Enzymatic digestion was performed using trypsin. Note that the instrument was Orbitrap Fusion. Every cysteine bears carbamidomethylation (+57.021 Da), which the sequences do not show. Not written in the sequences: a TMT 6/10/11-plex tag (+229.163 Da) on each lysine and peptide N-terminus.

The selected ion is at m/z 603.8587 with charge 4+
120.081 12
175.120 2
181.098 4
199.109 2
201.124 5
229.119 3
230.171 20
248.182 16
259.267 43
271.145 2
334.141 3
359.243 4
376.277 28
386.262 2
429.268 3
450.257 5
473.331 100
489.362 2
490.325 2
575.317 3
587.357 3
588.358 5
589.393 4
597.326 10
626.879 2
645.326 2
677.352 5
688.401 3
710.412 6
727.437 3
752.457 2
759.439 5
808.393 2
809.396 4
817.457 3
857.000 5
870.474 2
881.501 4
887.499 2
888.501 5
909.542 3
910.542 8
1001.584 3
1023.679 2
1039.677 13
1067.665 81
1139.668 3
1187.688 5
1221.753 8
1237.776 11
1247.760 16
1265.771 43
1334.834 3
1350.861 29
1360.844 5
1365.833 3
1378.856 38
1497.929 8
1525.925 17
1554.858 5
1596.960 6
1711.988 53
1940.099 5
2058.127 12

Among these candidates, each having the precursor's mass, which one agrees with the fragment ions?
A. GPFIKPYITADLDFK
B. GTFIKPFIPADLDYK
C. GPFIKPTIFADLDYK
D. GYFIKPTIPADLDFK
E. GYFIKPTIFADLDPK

(E)
The number of matched b and y ions is 1 for A, 1 for B, 1 for C, 7 for D and 14 for E.

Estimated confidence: 99%
Peak assignments: 473.331 -> y2, 1067.665 -> b5, 1711.988 -> b11, 1265.771 -> b7, 1378.856 -> b8, 1350.861 -> a8, 376.277 -> y1, 230.171 -> intact tag, 1525.925 -> b9, 1247.760 -> b7-H2O, 1039.677 -> a5, 120.081 -> immonium F, 1237.776 -> a7, 597.326 -> b3, 1497.929 -> a9, 1596.960 -> b10, 710.412 -> b4, 588.358 -> y3, 201.124 -> int. DL-CO, 1940.099 -> b13, 1360.844 -> b8-H2O, 450.257 -> b2, 181.098 -> int. PT-H2O, 229.119 -> int. DL, 334.141 -> int. FAD, 887.499 -> y6, 199.109 -> int. PT, 870.474 -> y6-NH3, 645.326 -> int. PTIFAD
Likely co-fragmented peptide: AQM[Oxidation]TMIQAITDALR, 3+, precursor 603.32. Ions: 175.120 -> y1, 359.243 -> y3, 429.268 -> b2, 575.317 -> y5, 677.352 -> b4, 688.401 -> y6, 759.439 -> y7, 808.393 -> b5